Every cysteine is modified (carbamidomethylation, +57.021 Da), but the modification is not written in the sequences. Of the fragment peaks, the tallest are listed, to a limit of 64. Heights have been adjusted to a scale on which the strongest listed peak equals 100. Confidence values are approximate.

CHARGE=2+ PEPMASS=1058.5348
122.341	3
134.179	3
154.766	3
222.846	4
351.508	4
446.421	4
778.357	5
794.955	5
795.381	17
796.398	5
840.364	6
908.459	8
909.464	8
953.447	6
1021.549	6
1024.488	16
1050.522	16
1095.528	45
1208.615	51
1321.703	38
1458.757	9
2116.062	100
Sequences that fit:
1) IGAQSSNHLIAAIYNEQMR (0.90)
Modifications: none | Bond coverage: 7 of 18 | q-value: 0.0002 | Protein: GMP synthase (glutamine-hydrolyzing) (LOC113499351, A0A7E5W4L0) | Residues: 178-196 | Protein's organism: Trichoplusia ni | Measured neutral mass: 2115.055 Da | Order not shown by the fragments: I1-N7, Y14-R19
Peak labels:
778.357 b8-NH3
795.381 b8
840.364 y6
908.459 b9
909.464 b9 M+1
953.447 y7
1021.549 b10
1024.488 y8
1095.528 y9
1208.615 y10
1321.703 y11
1458.757 y12
2116.062 p

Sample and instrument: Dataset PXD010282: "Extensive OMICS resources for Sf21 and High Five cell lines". Species listed for the study: Spodoptera frugiperda and Trichoplusia ni. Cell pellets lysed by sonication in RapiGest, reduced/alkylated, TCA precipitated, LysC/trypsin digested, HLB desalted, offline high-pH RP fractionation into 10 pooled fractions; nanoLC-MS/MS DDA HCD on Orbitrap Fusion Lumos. Conditions of this sample: strain: High Five; material: cells; extract: tryptic peptides, high pH reversed-phase prefractionated; method: MaxQuant Andromeda peak list, HCD FTMS. Proteins were cut into peptides with trypsin. These are deconvoluted peaks, so an ion of higher charge, the precursor included, can appear at its 1+ m/z.